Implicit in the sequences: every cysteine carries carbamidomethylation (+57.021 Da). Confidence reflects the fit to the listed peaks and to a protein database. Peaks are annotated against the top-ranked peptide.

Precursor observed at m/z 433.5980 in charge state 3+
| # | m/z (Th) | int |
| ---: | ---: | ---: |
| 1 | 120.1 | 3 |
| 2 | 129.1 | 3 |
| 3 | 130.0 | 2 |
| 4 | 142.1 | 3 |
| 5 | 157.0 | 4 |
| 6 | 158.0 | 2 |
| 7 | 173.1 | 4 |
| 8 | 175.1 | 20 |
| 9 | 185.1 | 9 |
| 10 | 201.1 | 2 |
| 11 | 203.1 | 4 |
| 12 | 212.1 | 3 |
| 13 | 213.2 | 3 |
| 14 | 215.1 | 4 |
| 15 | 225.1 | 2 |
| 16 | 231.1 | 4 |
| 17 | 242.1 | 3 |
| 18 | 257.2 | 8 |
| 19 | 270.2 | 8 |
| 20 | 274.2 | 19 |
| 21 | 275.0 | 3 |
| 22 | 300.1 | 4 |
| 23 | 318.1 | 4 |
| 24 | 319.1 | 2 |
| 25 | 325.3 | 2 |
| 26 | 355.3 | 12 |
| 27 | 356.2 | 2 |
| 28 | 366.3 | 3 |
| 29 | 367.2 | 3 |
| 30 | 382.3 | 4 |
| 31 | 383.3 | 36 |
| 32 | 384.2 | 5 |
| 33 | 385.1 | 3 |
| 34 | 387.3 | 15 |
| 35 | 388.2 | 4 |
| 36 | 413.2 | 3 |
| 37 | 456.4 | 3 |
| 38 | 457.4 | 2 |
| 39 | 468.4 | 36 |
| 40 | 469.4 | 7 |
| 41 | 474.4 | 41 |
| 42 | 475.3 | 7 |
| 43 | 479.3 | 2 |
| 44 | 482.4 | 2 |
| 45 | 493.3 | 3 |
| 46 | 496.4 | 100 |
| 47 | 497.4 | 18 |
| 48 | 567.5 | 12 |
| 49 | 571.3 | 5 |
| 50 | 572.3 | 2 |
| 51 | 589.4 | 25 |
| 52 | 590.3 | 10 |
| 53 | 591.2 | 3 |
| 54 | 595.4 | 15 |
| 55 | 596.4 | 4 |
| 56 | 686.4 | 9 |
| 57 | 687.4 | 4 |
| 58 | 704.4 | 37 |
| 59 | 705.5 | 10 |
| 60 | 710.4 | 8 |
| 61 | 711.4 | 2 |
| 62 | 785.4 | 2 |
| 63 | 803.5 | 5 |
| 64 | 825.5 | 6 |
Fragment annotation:
175.1 → y1 +R
274.2 → y2 +V
387.3 → y3 +I
474.4 → y4 +S
589.4 → y5 +D
704.4 → y6 +D
803.5 → y7 +V
270.2 → b2 +RI
383.3 → b3 +I
496.4 → b4 +L
595.4 → b5 +V
710.4 → b6 +D
825.5 → b7 +D
257.2 → y2-NH3
686.4 → y6-H2O
366.3 → b3-NH3
479.3 → b4-NH3
129.1 → a1
355.3 → a3
468.4 → a4
384.2 → b3 M+1
388.2 → y3 M+1
475.3 → y4 M+1
497.4 → b4 M+1
590.3 → y5 M+1
596.4 → b5 M+1
705.5 → y6 M+1
711.4 → b6 M+1
First choice: RIILVDDSIVR
How sure: secure
Runners-up: none in contention
Modified residues: none
Molecular formula: C57H103N17O17
Calculated monoisotopic mass: 1297.7718 Da
Matched intensity: 79%
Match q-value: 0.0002
Precursor neutral mass: 1297.772 Da

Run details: Organisms in this study: Rhizobium sp. Leaf68 and Sphingomonas sp. Leaf257. The sample was digested using trypsin. MS/MS on Orbitrap Fusion, fragmentation by HCD. Low-resolution MS/MS; allow 0.5 m/z on fragment masses.